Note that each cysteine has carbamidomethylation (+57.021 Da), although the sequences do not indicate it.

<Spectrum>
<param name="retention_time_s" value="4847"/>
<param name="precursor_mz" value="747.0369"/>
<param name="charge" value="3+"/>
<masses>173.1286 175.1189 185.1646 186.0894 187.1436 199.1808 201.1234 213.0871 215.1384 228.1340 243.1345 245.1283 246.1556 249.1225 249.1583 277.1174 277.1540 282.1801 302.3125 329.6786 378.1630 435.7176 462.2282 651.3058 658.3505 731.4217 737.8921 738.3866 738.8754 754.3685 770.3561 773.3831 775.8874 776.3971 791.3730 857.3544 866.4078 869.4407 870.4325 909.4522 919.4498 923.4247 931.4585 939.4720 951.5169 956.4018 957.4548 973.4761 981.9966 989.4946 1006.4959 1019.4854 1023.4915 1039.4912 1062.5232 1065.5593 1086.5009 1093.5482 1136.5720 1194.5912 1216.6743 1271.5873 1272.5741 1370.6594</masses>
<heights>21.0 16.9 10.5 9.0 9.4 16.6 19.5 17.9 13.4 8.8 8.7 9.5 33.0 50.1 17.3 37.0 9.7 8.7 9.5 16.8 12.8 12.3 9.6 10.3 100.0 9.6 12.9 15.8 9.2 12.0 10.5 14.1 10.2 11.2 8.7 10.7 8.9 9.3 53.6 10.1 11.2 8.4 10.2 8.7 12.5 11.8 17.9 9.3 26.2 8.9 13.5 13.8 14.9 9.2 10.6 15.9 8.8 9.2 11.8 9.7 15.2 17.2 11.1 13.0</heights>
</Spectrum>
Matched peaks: [(175.1189, "y1 +R"), (246.1556, "y2 +A"), (462.2282, "y4 +TD"), (658.3505, "y6 +PV"), (329.6786, "y6++"), (773.3831, "y7 +D"), (870.4325, "y8 +P"), (435.7176, "y8++"), (957.4548, "y9 +S"), (1086.5009, "y10 +E"), (1271.5873, "y12 +GQ"), (1370.6594, "y13 +V"), (754.3685, "y14++ +H"), (931.4585, "y17++ +LQL"), (981.9966, "y18++ +T"), (277.1174, "b2 +FE"), (378.1630, "b3 +T"), (869.4407, "b7"), (791.3730, "b14++"), (866.4078, "y16-NH3++"), (973.4761, "y18-NH3++"), (1136.5720, "b10-NH3"), (249.1225, "a2"), (173.1286, "internal-VT-CO"), (187.1436, "internal-TL-CO"), (201.1234, "internal-VT"), (213.0871, "internal-PD"), (215.1384, "internal-TL")]
First choice: FETLQLHVGQESPDPVTDAR (0.99)
Modified residues: none
Chemical formula: C97H151N27O34
Monoisotopic mass: 2238.0917 Da
Cleavages seen: 13 of 19
Measured neutral mass: 2238.089 Da

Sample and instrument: For digestion, trypsin was used.